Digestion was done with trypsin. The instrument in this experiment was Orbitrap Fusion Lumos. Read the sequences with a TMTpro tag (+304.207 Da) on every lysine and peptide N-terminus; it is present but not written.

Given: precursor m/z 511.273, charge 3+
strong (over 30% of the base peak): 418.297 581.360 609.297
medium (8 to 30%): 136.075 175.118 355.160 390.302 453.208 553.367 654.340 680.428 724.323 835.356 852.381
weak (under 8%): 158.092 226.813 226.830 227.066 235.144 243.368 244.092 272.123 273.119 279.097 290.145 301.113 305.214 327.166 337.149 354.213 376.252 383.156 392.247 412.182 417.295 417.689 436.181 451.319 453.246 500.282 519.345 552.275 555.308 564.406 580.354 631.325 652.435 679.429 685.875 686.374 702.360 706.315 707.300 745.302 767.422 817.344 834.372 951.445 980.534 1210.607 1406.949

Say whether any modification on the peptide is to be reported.
No, none to report.

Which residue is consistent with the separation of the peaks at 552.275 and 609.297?
Gap 57.022: glycine (G), residue mass 57.021.

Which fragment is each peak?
{"immonium Y": 136.075, "y1-NH3": 158.092, "y1": 175.118, "int. QD": 244.092, "int. DGV": 272.123, "y2-NH3": 273.119, "int. YD": 279.097, "y2": 290.145, "int. QDG": 301.113, "cleaved tag": 305.214, "a1": 390.302, "y7-H2O++": 417.689, "b1": 418.297, "y3-NH3": 436.181, "y3": 453.208, "y4": 552.275, "a2": 553.367, "b2": 581.360, "y5": 609.297, "a3": 652.435, "b3": 680.428, "y6-H2O": 706.315, "y6-NH3": 707.300, "y6": 724.323, "y7-H2O": 834.372, "y7-NH3": 835.356, "y7": 852.381, "y8": 951.445, "b6": 980.534}

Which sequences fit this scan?
LYVQDGVYDR (prob. 99%)

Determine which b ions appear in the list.
b1, b2, b3 and b6.